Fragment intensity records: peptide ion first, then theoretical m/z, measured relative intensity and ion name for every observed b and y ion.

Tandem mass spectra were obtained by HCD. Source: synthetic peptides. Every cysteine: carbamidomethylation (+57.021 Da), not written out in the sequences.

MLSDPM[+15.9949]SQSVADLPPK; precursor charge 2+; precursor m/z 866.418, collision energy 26
<peaks>
Masse 245.132 Int. 217 b2
Masse 341.218 Int. 826 y3
Masse 447.191 Int. 130 b4
Masse 454.302 Int. 174 y4
Masse 569.329 Int. 43 y5
Masse 643.326 Int. 1000 y12 2+
Masse 700.840 Int. 174 y13 2+
Masse 744.356 Int. 43 y14 2+
Masse 826.467 Int. 217 y8
Masse 1041.557 Int. 87 y10
Masse 1278.534 Int. 43 b12
Masse 1285.646 Int. 217 y12
Masse 1391.618 Int. 130 b13
Masse 1488.671 Int. 43 b14
</peaks>

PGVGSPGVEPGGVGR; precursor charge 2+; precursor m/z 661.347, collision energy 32
<peaks>
Masse 155.081 Int. 230 b2
Masse 175.119 Int. 20 y1
Masse 232.140 Int. 20 y2
Masse 254.150 Int. 140 b3
Masse 311.171 Int. 70 b4
Masse 398.203 Int. 200 b5
Masse 445.252 Int. 10 y5
Masse 462.749 Int. 140 y10 2+
Masse 495.256 Int. 20 b6
Masse 506.265 Int. 20 y11 2+
Masse 542.305 Int. 330 y6
Masse 552.278 Int. 10 b7
Masse 651.346 Int. 30 b8
Masse 671.347 Int. 120 y7
Masse 770.416 Int. 40 y8
Masse 780.389 Int. 60 b9
Masse 827.437 Int. 100 y9
Masse 924.490 Int. 1000 y10
Masse 1011.522 Int. 110 y11
Masse 1068.543 Int. 280 y12
Masse 1167.612 Int. 40 y13
Masse 1224.633 Int. 70 y14
</peaks>

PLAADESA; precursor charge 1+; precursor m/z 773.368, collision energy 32
<peaks>
Masse 177.087 Int. 50 y2
Masse 211.144 Int. 790 b2
Masse 282.181 Int. 1000 b3
Masse 353.218 Int. 420 b4
Masse 421.157 Int. 50 y4
Masse 468.245 Int. 580 b5
Masse 492.194 Int. 60 y5
Masse 563.231 Int. 70 y6
Masse 597.288 Int. 170 b6
Masse 684.320 Int. 100 b7
</peaks>

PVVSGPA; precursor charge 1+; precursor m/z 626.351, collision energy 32
<peaks>
Masse 187.108 Int. 570 y2
Masse 197.128 Int. 1000 b2
Masse 244.129 Int. 390 y3
Masse 296.197 Int. 530 b3
Masse 331.161 Int. 220 y4
Masse 383.229 Int. 310 b4
Masse 430.230 Int. 270 y5
Masse 440.250 Int. 270 b5
Masse 529.298 Int. 20 y6
Masse 537.303 Int. 30 b6
</peaks>

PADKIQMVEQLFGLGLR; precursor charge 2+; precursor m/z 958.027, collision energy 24
<peaks>
Masse 345.224 Int. 1000 y3
Masse 412.219 Int. 1000 b4
Masse 515.330 Int. 1000 y5
Masse 525.303 Int. 1000 b5
Masse 883.471 Int. 1000 b8
Masse 1032.584 Int. 1000 y9
Masse 1390.751 Int. 1000 y12
</peaks>

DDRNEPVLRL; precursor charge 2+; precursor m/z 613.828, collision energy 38
<peaks>
Masse 132.102 Int. 103 y1
Masse 231.061 Int. 192 b2
Masse 288.203 Int. 244 y2
Masse 299.208 Int. 38 y5 2+
Masse 315.628 Int. 77 b5 2+
Masse 364.154 Int. 218 b6 2+
Masse 387.162 Int. 205 b3
Masse 401.287 Int. 115 y3
Masse 413.688 Int. 26 b7 2+
Masse 498.801 Int. 692 y8 2+
Masse 500.355 Int. 77 y4
Masse 501.205 Int. 115 b4
Masse 548.281 Int. 167 b9 2+
Masse 556.315 Int. 1000 y9 2+
Masse 597.408 Int. 961 y5
Masse 630.248 Int. 590 b5
Masse 726.451 Int. 154 y6
Masse 727.301 Int. 26 b6
Masse 826.369 Int. 359 b7
Masse 840.494 Int. 256 y7
Masse 939.453 Int. 141 b8
</peaks>

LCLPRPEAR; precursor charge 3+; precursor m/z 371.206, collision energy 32
<peaks>
Masse 175.119 Int. 250 y1
Masse 246.156 Int. 440 y2
Masse 274.122 Int. 120 b2
Masse 314.680 Int. 30 y5 2+
Masse 363.206 Int. 420 y6 2+
Masse 419.748 Int. 560 y7 2+
Masse 472.251 Int. 200 y4
Masse 499.764 Int. 1000 y8 2+
</peaks>

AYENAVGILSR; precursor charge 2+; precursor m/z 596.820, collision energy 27
<peaks>
Masse 175.119 Int. 30 y1
Masse 235.108 Int. 420 b2
Masse 262.151 Int. 100 y2
Masse 364.150 Int. 100 b3
Masse 375.235 Int. 250 y3
Masse 478.193 Int. 80 b4
Masse 479.769 Int. 20 y9 2+
Masse 488.319 Int. 90 y4
Masse 545.341 Int. 1000 y5
Masse 549.230 Int. 200 b5
Masse 561.301 Int. 30 y10 2+
Masse 644.409 Int. 660 y6
Masse 648.299 Int. 50 b6
Masse 715.446 Int. 270 y7
Masse 818.404 Int. 20 b8
Masse 829.489 Int. 510 y8
Masse 958.532 Int. 510 y9
</peaks>

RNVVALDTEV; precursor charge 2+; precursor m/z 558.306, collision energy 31
<peaks>
Masse 118.086 Int. 200 y1
Masse 247.129 Int. 110 y2
Masse 270.666 Int. 70 b5 2+
Masse 327.208 Int. 70 b6 2+
Masse 348.177 Int. 90 y3
Masse 370.220 Int. 90 b3
Masse 384.722 Int. 70 b7 2+
Masse 435.246 Int. 160 b8 2+
Masse 469.288 Int. 430 b4
Masse 540.325 Int. 900 b5
Masse 576.288 Int. 20 y5
Masse 653.409 Int. 700 b6
Masse 768.436 Int. 1000 b7
Masse 845.461 Int. 20 y8
Masse 869.484 Int. 570 b8
Masse 998.527 Int. 430 b9
</peaks>

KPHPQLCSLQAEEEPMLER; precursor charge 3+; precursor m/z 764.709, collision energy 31
<peaks>
Masse 175.119 Int. 120 y1
Masse 209.126 Int. 90 y3 2+
Masse 226.155 Int. 640 b2
Masse 304.162 Int. 80 y2
Masse 323.173 Int. 200 y5 2+
Masse 363.214 Int. 160 b3
Masse 417.246 Int. 90 y3
Masse 431.224 Int. 60 b7 2+
Masse 474.740 Int. 140 b8 2+
Masse 531.282 Int. 180 b9 2+
Masse 548.286 Int. 50 y4
Masse 595.311 Int. 250 b10 2+
Masse 630.830 Int. 220 b11 2+
Masse 645.339 Int. 1000 y5
Masse 695.351 Int. 150 b12 2+
Masse 701.409 Int. 100 b6
Masse 759.872 Int. 70 b13 2+
Masse 774.381 Int. 360 y6
Masse 824.393 Int. 60 b14 2+
Masse 861.440 Int. 80 b7
Masse 903.424 Int. 480 y7
Masse 948.472 Int. 160 b8
Masse 965.456 Int. 30 y16 2+
Masse 1032.467 Int. 440 y8
Masse 1033.985 Int. 60 y17 2+
Masse 1061.556 Int. 240 b9
Masse 1103.504 Int. 620 y9
Masse 1189.615 Int. 120 b10
Masse 1231.562 Int. 140 y10
Masse 1260.652 Int. 50 b11
Masse 1431.678 Int. 20 y12
</peaks>

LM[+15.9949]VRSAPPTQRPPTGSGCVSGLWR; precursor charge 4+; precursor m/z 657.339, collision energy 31
<peaks>
Masse 175.119 Int. 106 y1
Masse 261.127 Int. 43 b2
Masse 309.672 Int. 21 y5 2+
Masse 337.686 Int. 85 b6 2+
Masse 359.206 Int. 43 y6 2+
Masse 361.198 Int. 106 y2
Masse 386.213 Int. 128 b7 2+
Masse 434.739 Int. 21 b8 2+
Masse 474.282 Int. 64 y3
Masse 485.263 Int. 32 b9 2+
Masse 531.304 Int. 309 y4
Masse 553.279 Int. 32 y15 3+
Masse 583.974 Int. 74 b17 3+
Masse 618.336 Int. 1000 y5
Masse 627.343 Int. 96 b11 2+
Masse 637.317 Int. 21 b18 3+
Masse 651.664 Int. 128 y18 3+
Masse 674.365 Int. 351 b6
Masse 687.335 Int. 43 y13 2+
Masse 699.351 Int. 32 b20 3+
Masse 717.404 Int. 266 y6
Masse 765.386 Int. 43 y14 2+
Masse 771.418 Int. 32 b7
Masse 774.919 Int. 43 b14 2+
Masse 789.410 Int. 32 y22 3+
Masse 803.430 Int. 53 b15 2+
Masse 829.415 Int. 85 y15 2+
Masse 838.422 Int. 43 y23 3+
Masse 846.946 Int. 74 b16 2+
Masse 875.457 Int. 213 b17 2+
Masse 877.435 Int. 74 y7
Masse 879.939 Int. 128 y16 2+
Masse 928.465 Int. 245 y17 2+
Masse 934.456 Int. 43 y8
Masse 955.472 Int. 234 b18 2+
Masse 976.992 Int. 21 y18 2+
Masse 1005.006 Int. 21 b19 2+
Masse 1021.488 Int. 21 y9
Masse 1048.522 Int. 21 b20 2+
Masse 1077.033 Int. 11 b21 2+
</peaks>